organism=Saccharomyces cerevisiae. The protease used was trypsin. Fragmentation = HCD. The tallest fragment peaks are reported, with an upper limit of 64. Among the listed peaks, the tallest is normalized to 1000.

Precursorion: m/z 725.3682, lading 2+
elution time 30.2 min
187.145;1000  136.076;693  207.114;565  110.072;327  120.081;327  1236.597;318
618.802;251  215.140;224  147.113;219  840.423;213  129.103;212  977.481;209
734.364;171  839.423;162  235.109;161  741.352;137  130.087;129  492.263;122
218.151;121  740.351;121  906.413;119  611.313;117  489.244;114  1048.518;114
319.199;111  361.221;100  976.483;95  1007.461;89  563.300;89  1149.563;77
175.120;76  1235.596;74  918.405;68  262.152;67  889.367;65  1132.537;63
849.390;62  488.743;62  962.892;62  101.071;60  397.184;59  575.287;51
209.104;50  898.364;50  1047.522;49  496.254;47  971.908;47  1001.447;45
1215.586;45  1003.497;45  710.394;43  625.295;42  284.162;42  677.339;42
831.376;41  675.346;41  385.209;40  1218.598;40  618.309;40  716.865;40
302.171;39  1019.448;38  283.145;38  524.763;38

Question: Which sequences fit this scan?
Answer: TISTAHVEYETAK - 0.99

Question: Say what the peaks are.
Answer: 110.072 is immonium H | 129.103 is y1-H2O | 130.087 is y1-NH3 | 136.076 is immonium Y | 147.113 is y1 | 187.145 is a2 | 209.104 is internal AH | 215.140 is b2 | 218.151 is y2 | 284.162 is b3-H2O | 302.171 is b3 | 319.199 is y3 | 385.209 is b4-H2O | 397.184 is internal STAH | 488.743 is y8²⁺ | 611.313 is b6 | 618.309 is y11²⁺ | 710.394 is b7 | 716.865 is prec-NH3²⁺ | 740.351 is y6 | 839.423 is b8 | 976.483 is y8 | 1047.522 is y9 | 1235.596 is y11

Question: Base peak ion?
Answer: The identity of the m/z 187.145 peak is a2: the first 2 residues (TI), charge 1+, minus CO.